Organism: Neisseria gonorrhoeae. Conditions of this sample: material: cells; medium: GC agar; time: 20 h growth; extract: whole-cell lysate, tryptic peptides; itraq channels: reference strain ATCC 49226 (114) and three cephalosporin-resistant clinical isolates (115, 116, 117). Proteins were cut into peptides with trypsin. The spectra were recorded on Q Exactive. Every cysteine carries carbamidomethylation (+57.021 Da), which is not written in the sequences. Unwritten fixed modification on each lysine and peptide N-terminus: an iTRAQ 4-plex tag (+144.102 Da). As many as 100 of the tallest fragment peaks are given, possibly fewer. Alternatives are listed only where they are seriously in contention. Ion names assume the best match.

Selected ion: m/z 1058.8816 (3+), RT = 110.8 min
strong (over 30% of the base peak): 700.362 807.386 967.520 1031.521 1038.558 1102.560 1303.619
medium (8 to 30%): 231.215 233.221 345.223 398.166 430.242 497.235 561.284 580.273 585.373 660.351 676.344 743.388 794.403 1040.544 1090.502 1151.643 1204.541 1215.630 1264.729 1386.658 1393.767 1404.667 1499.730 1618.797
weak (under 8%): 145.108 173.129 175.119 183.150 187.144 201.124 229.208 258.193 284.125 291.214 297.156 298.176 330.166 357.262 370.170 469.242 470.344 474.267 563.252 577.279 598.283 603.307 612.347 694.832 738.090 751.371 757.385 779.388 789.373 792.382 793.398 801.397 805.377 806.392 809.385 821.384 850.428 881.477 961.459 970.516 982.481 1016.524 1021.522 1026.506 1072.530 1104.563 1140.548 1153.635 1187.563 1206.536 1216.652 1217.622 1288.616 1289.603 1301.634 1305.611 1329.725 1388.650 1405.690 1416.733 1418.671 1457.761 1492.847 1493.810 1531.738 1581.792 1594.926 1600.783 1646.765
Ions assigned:
145.108  cleaved tag
173.129  internal VT-CO
175.119  y1
201.124  internal VT
284.125  internal PGE
330.166  internal TVE
345.223  y3
398.166  internal PGEN
430.242  b3
474.267  y4
497.235  internal PGENV
561.284  b4
598.283  internal PGENVT
603.307  y5
660.351  b5
743.388  b6-CH4SO
757.385  y7-CH4SO
779.388  a6
789.373  b6-H2O
807.386  b6
821.384  y7
961.459  b8
967.520  y9-CH4SO
1026.506  b9-CH4SO
1031.521  y9
1038.558  y10-CH4SO
1090.502  b9
1102.560  y10
1140.548  b10-CH4SO
1151.643  y11-CH4SO
1204.541  b10
1215.630  y11
1264.729  y12-CH4SO
1303.619  b11
1386.658  b12-H2O
1393.767  y13-CH4SO
1404.667  b12
1457.761  y13
1492.847  y14-CH4SO
1499.730  b13-H2O
1600.783  b14-H2O
1618.797  b14
Best candidate: GVEMVM(ox)PGENVTITVELIAPIAM(ox)EEGLR (confidence 65%); GVEM(ox)VMPGENVTITVELIAPIAM(ox)EEGLR (confidence 35%)
Positional isomers that this scan does not fully resolve.
Measured neutral mass: 3173.623 Da